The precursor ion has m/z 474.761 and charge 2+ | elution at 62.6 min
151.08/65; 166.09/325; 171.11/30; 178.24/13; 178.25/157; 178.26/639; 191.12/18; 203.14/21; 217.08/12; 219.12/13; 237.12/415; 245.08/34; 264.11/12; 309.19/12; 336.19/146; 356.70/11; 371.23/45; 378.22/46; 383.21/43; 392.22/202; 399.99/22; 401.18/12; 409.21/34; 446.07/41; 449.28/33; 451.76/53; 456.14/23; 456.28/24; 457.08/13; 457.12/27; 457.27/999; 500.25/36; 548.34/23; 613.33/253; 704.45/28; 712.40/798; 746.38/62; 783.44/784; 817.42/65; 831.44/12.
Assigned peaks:
166.09,y1+
171.11,VA internal
217.08,a2+
237.12,y2+
245.08,b2+
336.19,y3+
356.70,b6++
383.21,b7-H2O++
392.22,b7++
401.18,b3+
449.28,y4+
500.25,b4+
548.34,y5+
613.33,b5+
704.45,y6+
712.40,b6+
783.44,b7+
First choice: DERVLVAF
Match probability: 99%
Not ruled out: none in contention
Modifications: none
Molecular formula: C43H69N11O13
Share of listed intensity explained: 57%
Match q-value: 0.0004
From protein: Trafficking protein particle complex subunit 4 (TRAPPC4, Q9Y296)

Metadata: The sample originates from Homo sapiens. Recorded for this sample: material: brain tumor tissue; clinical group: medulloblastoma; extract: HLA class I immunoprecipitation (W6/32). Enzyme: none (no digestion step). Fragment spectra were generated by CID and measured on Orbitrap Fusion Lumos.